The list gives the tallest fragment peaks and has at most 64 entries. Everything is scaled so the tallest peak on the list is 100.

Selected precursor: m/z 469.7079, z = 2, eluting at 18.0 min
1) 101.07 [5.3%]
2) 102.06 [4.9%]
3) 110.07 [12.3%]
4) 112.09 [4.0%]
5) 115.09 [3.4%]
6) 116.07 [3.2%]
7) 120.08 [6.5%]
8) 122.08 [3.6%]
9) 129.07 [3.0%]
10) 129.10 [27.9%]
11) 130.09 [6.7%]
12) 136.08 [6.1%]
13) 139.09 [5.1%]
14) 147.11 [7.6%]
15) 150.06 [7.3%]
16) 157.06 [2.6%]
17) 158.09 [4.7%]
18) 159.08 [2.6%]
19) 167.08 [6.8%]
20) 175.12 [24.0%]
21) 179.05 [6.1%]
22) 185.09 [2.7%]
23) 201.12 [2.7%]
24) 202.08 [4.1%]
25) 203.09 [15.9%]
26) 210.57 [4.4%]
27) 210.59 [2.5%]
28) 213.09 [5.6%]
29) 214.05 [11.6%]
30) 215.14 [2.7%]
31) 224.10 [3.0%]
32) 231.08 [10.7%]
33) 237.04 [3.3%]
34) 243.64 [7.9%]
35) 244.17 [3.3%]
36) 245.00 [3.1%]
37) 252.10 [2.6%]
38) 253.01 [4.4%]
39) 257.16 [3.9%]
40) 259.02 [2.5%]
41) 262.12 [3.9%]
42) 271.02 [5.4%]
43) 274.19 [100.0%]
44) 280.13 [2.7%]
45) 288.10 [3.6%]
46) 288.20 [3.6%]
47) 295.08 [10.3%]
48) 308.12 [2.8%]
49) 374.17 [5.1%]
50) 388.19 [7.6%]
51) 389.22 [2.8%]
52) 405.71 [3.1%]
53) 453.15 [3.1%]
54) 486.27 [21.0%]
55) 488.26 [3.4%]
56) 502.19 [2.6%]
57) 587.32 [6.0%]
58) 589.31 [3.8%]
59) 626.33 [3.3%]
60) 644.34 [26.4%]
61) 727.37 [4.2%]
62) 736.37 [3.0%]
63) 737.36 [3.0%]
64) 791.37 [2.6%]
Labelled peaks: {"y(2)+": 274.19, "y(6)+": 644.34, "y(1)+": 175.12, "y(4)+": 486.27, "b(2)-CH4SO+": 231.08, "b(2)+": 295.08, "y(4)++": 243.64, "y(5)+": 587.32, "int(PD)": 213.09, "y(1)-NH3+": 158.09, "y(7)-CH4SO+": 727.37, "immonium R-NH3": 112.09, "y(2)-NH3+": 257.16, "b(3)-CH4SO+": 288.10, "y(6)-H2O+": 626.33, "b(4)+": 453.15, "y(3)+": 389.22, "int(PD-CO)": 185.09, "y(7)+": 791.37, "int(GT)": 159.08}
Best match: M(+15.99)M(+15.99)GTPDVR
Estimated confidence: confident
Other contenders: -
Mods: oxidation on M1 and oxidation on M2
Theoretical neutral mass: 937.3997 Da
Error: +1.6 ppm
Explained intensity: 52%
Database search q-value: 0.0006
Measured neutral mass: 937.401 Da
Order taken from the database: none

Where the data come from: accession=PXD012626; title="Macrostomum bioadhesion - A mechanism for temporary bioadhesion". Sample organism: Macrostomum lignano. The digesting enzyme was trypsin. Instrument: Q Exactive (fragmentation by HCD).